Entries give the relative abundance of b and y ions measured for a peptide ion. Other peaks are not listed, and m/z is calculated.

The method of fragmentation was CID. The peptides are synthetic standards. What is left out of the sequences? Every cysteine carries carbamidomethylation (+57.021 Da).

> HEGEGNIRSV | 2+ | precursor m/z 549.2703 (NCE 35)
205.118,10 = y_2
267.109,395 = b_2
323.188,1 = y_6++
324.130,15 = b_3
361.219,48 = y_3
369.164,3 = b_7++
416.220,1 = y_8++
447.215,110 = b_8++
453.173,102 = b_4
474.303,35 = y_4
480.741,14 = y_9++
490.731,53 = b_9++
510.194,17 = b_5
588.346,23 = y_5
624.237,22 = b_6
645.368,210 = y_6
737.321,35 = b_7
774.410,72 = y_7
831.432,1000 = y_8
893.422,1 = b_8
960.474,336 = y_9
980.454,1 = b_9

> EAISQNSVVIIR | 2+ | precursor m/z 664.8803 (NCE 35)
201.087,67 = b_2
288.203,388 = y_2
314.171,120 = b_3
401.203,954 = b_4
401.287,954 = y_3
464.782,73 = y_8++
500.355,1000 = y_4
508.298,307 = y_9++
529.262,70 = b_5
564.840,469 = y_10++
599.424,275 = y_5
600.359,85 = y_11++
643.305,59 = b_6
686.456,383 = y_6
730.337,59 = b_7
800.499,736 = y_7
829.405,99 = b_8
928.473,396 = b_9
928.557,396 = y_8
1015.589,806 = y_9
1041.557,107 = b_10
1128.674,51 = y_10
1154.642,97 = b_11
1199.711,1 = y_11

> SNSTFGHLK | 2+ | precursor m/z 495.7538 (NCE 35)
147.113,190 = y_1
202.082,288 = b_2
260.197,334 = y_2
289.114,84 = b_3
301.176,43 = y_5++
366.159,38 = b_7++
390.162,90 = b_4
395.216,436 = y_7++
397.256,189 = y_3
452.238,279 = y_8++
454.277,430 = y_4
537.230,76 = b_5
601.346,493 = y_5
702.393,437 = y_6
731.311,285 = b_7
789.425,1000 = y_7
844.395,529 = b_8
903.468,12 = y_8

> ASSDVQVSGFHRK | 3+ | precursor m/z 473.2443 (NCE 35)
147.113,2 = y_1
152.111,1 = y_2++
159.076,76 = b_2
220.640,2 = y_3++
246.108,2 = b_3
294.174,3 = y_4++
303.214,2 = y_2
322.685,8 = y_5++
361.135,9 = b_4
366.201,14 = y_6++
415.735,38 = y_7++
440.273,6 = y_3
460.204,26 = b_5
479.764,59 = y_8++
529.299,91 = y_9++
558.259,3 = b_11++
586.812,154 = y_10++
587.341,154 = y_4
588.262,3 = b_6
630.328,1000 = y_11++
636.310,10 = b_12++
673.844,297 = y_12++
687.331,2 = b_7
731.395,5 = y_6
774.363,2 = b_8
830.463,1 = y_7
831.384,3 = b_9
958.522,1 = y_8
978.453,1 = b_10

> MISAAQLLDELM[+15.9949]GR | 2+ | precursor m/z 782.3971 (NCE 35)
232.140,74 = y_2
245.132,33 = b_2
332.164,32 = b_3
379.176,221 = y_3
403.201,27 = b_4
425.210,7 = y_7++
474.238,97 = b_5
492.260,226 = y_4
545.782,15 = y_9++
581.300,29 = y_10++
602.297,159 = b_6
616.819,14 = y_11++
621.302,299 = y_5
660.335,265 = y_12++
715.381,385 = b_7
716.877,176 = y_13++
736.329,1000 = y_6
828.465,319 = b_8
849.413,939 = y_7
943.492,153 = b_9
962.498,601 = y_8
1072.534,178 = b_10
1090.556,415 = y_9
1161.593,239 = y_10
1185.618,180 = b_11
1232.630,96 = y_11
1319.662,235 = y_12
1332.654,213 = b_12
1389.675,28 = b_13
1432.746,5 = y_13

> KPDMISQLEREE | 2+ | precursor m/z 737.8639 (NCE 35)
226.155,143 = b_2
277.103,20 = y_2
341.182,151 = b_3
402.198,4 = y_6++
433.204,308 = y_3
457.244,76 = b_8++
472.222,85 = b_4
502.256,12 = y_8++
521.766,17 = b_9++
562.247,202 = y_4
585.307,314 = b_5
599.816,244 = b_10++
625.290,22 = y_10++
664.337,666 = b_11++
672.339,156 = b_6
673.816,520 = y_11++
675.331,229 = y_5
800.397,91 = b_7
803.389,152 = y_6
890.421,1000 = y_7
913.481,132 = b_8
1003.505,413 = y_8
1042.524,193 = b_9
1134.546,736 = y_9
1198.625,53 = b_10
1249.573,672 = y_10
1327.667,21 = b_11
1346.626,511 = y_11

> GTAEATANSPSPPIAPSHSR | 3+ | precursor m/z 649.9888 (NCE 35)
230.114,14 = b_3
243.625,2 = y_4++
262.151,10 = y_2
292.151,65 = y_5++
327.670,88 = y_6++
359.156,93 = b_4
384.212,13 = y_7++
399.210,12 = y_3
430.193,113 = b_5
432.738,19 = y_8++
481.264,607 = y_9++
486.242,33 = y_4
524.780,53 = y_10++
531.241,113 = b_6
573.307,567 = y_11++
583.295,114 = y_5
602.278,156 = b_7
616.823,401 = y_12++
654.332,17 = y_6
673.844,736 = y_13++
709.363,617 = y_14++
716.321,65 = b_8
759.887,1000 = y_15++
767.416,31 = y_7
795.405,756 = y_16++
803.353,90 = b_9
859.926,372 = y_17++
864.469,53 = y_8
887.424,42 = b_19++
895.445,394 = y_18++
900.406,9 = b_10
961.521,28 = y_9
987.438,62 = b_11
1048.553,7 = y_10
1084.491,4 = b_12
1145.606,6 = y_11
1181.543,1 = b_13
1294.627,14 = b_14
1365.664,14 = b_15

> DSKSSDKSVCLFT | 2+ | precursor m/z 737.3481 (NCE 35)
267.134,60 = y_2
331.161,32 = b_3
374.677,2 = b_7++
380.218,7 = y_3
418.193,56 = b_4
485.239,4 = y_8++
505.225,56 = b_5
540.249,72 = y_4
547.743,33 = b_10++
572.271,16 = y_10++
604.285,267 = b_11++
620.252,299 = b_6
636.319,121 = y_11++
639.317,15 = y_5
677.819,1000 = b_12++
679.835,358 = y_12++
726.349,18 = y_6
748.347,91 = b_7
835.379,34 = b_8
854.444,111 = y_7
934.448,201 = b_9
969.471,36 = y_8
1056.503,73 = y_9
1094.478,104 = b_10
1143.535,187 = y_10
1207.562,172 = b_11
1271.630,3 = y_11
1354.631,6 = b_12